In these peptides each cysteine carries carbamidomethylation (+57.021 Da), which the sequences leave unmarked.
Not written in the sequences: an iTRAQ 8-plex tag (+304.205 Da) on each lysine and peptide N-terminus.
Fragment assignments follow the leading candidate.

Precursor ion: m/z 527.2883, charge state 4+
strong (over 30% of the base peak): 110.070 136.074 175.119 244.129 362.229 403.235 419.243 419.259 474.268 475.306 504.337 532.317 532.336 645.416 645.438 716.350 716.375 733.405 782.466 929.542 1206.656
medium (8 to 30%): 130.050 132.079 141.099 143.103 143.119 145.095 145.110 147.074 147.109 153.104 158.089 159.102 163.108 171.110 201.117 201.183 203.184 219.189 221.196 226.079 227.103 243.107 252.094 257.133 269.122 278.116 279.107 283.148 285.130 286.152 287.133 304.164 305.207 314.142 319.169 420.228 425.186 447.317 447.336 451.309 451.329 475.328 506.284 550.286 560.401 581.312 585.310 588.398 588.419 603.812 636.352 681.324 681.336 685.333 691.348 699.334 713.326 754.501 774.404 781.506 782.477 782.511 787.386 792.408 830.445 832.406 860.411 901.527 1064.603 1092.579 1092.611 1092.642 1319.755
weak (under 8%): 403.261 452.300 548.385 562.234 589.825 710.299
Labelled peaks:
175.119 → y_1
304.164 → y_2
403.235 → y_3
474.268 → y_4
716.375 → y_6
419.259 → b_1
532.336 → b_2
645.416 → b_3
782.477 → b_4
929.542 → b_5
1092.611 → b_6
1206.656 → b_7
1319.755 → b_8
158.089 → y_1-NH3
286.152 → y_2-H2O
287.133 → y_2-NH3
585.310 → y_5-NH3
699.334 → y_6-NH3
504.337 → a_2
243.107 → int(NQ)
110.070 → Imm-H
136.074 → Imm-Y
Putative peptide: NIIHFYNLANQAVER, 99%
Calculated mass: 2105.1325 Da | Error: -4.0 ppm | Intensity explained: 41% | Bond coverage: 13 of 14 | Source protein: V-type proton ATPase catalytic subunit A (Ahy_A04g021649, A0A445DLJ6) | Species: Arachis hypogaea | Residues whose order the peaks leave open: N10-Q11

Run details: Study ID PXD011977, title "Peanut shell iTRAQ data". Taxonomy: Arachis hypogaea. Sample conditions: run type: fraction series; material: shell; extract: high-pH reversed-phase peptide fraction; itraq channels: mixed treatment conditions. The digestion used trypsin. Tandem mass spectra were obtained on TripleTOF 5600.